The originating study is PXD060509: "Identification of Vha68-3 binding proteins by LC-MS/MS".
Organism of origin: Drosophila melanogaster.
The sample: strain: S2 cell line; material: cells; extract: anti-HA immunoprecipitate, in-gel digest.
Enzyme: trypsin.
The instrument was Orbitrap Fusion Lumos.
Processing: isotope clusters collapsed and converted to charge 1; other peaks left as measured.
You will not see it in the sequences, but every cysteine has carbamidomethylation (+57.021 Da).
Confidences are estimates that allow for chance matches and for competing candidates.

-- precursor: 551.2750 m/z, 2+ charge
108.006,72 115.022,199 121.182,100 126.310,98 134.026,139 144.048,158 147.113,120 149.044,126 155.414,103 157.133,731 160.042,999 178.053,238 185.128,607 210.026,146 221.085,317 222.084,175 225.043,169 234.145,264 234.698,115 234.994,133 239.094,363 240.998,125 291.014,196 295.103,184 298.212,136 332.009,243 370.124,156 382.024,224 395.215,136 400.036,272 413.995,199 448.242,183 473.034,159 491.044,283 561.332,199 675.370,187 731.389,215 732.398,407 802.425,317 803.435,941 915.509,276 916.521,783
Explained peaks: 147.113 = y(1) +K, 234.145 = y(2) +S, 448.242 = y(4) +DV, 561.332 = y(5) +L, 675.370 = y(6) +N
Candidate: (-17.03)-QDLSNLDVSK - 0.90
Modified residues: cyclisation to pyroglutamate on the N-terminus
Formula: C46H76N12O19
Monoisotopic mass: 1100.5350 Da
Mass error: +0.4 ppm
Bond coverage: 5 of 9
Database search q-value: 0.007
Stretches of unproven order: Q1-S4, D7-V8